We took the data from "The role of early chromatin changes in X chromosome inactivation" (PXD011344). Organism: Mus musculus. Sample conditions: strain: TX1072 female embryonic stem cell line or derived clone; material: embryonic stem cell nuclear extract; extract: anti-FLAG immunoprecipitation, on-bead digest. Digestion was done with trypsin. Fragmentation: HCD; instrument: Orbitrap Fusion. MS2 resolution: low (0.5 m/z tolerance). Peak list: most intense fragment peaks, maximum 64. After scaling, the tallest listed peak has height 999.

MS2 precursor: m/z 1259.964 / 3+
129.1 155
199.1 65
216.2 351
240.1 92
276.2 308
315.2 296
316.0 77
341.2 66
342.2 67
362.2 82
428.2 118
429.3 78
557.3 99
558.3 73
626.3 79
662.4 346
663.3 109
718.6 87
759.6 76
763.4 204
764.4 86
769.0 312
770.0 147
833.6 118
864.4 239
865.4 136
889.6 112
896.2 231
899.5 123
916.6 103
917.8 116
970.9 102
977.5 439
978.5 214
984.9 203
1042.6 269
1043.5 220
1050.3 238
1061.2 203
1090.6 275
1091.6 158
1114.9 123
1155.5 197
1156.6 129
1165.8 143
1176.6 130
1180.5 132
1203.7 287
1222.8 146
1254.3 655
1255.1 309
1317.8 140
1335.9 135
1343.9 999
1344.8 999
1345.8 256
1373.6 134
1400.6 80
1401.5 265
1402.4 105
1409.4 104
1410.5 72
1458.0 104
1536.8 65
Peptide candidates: {"SQVIEKFEALDIEKAEHMETNMLILTTPSSDTR with an M+1 precursor": 0.65, "SQVIEKFEALDIEKAEHMETN[+0.9840]MLILTTPSSDTR": 0.05, "none of these": 0.30}
Either deamidation, or the instrument picked a heavier isotope.
Precursor neutral mass: 3776.870 Da (M+1 peak)
Fragment ions for the leading candidate: y2 = 276.2; y6 = 662.4; y7 = 763.4; y8 = 864.4; y9 = 977.5; y10 = 1090.6; y11 = 1203.7; b2 = 216.2; b3 = 315.2; b4 = 428.2; b5 = 557.3; b17(2+) = 984.9; b18(2+) = 1050.3; b19(2+) = 1114.9; b23(2+) = 1343.9; y12-NH3 = 1317.8; b2-NH3 = 199.1; y24(2+) or b12 = 1373.6; y6+i = 663.3; y7+i = 764.4; y8+i = 865.4; y9+i = 978.5; y10+i = 1091.6